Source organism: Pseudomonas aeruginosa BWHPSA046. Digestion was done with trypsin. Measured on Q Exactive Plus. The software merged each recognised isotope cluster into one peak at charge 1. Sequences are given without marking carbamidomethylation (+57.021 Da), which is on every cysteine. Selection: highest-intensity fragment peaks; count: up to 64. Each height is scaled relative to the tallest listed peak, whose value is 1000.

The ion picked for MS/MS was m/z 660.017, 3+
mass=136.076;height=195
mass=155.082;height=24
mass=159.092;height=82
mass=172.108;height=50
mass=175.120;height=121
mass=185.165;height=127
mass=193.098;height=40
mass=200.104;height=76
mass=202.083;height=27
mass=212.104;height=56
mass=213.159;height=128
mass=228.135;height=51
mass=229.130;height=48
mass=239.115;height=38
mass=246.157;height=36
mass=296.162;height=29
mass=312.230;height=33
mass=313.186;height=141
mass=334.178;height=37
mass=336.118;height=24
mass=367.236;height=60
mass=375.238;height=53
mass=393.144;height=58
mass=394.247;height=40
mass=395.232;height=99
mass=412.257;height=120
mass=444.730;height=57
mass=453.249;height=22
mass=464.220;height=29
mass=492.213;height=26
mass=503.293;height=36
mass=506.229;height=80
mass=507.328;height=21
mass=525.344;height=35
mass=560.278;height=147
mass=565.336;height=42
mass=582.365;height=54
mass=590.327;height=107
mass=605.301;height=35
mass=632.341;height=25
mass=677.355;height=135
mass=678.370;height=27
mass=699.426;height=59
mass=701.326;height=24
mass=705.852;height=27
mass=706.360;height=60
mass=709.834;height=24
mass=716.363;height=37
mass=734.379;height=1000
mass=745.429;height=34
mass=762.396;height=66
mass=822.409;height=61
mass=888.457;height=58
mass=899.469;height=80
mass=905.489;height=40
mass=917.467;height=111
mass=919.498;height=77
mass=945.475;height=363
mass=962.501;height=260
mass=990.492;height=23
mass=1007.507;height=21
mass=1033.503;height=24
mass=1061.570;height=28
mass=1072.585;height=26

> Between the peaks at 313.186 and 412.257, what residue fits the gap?
The residue mass of valine (V) is 99.068, which matches the gap of 99.071.

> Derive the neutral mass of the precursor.
In daltons, 1977.029, from (m/z − 1.00728) × 3.

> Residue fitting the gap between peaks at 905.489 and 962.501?
It works out to 57.012, which fits glycine (G) (residue mass 57.021).

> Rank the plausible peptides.
1) QALVIGYGDVGK(+43.01)GSSQSLR, probability 0.90

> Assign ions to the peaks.
136.076 imm Y, 172.108 a2, 175.120 y1, 185.165 internal-LV-CO, 200.104 b2, 213.159 internal-LV, 229.130 internal-GK(+43.01), 296.162 b3-NH3, 313.186 b3, 334.178 internal-IGY, 336.118 internal-YGD, 375.238 y3, 393.144 internal-GYGD, 394.247 b4-H2O, 395.232 b4-NH3, 412.257 b4, 444.730 y8-NH3++, 453.249 y8++, 503.293 y4, 507.328 b5-H2O, 525.344 b5, 565.336 b6-NH3, 582.365 b6, 590.327 y5, 677.355 y6, 716.363 y7-H2O, 734.379 y7, 745.429 b7, 888.457 y8-NH3, 899.469 b9-H2O, 905.489 y8, 917.467 b9, 945.475 y9-NH3, 962.501 y9, 1061.570 y10

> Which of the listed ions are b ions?
b2, b3, b4, b5, b6, b7 and b9.

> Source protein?
Adenosylhomocysteinase (ahcY, Q9I685), residues 223 to 241.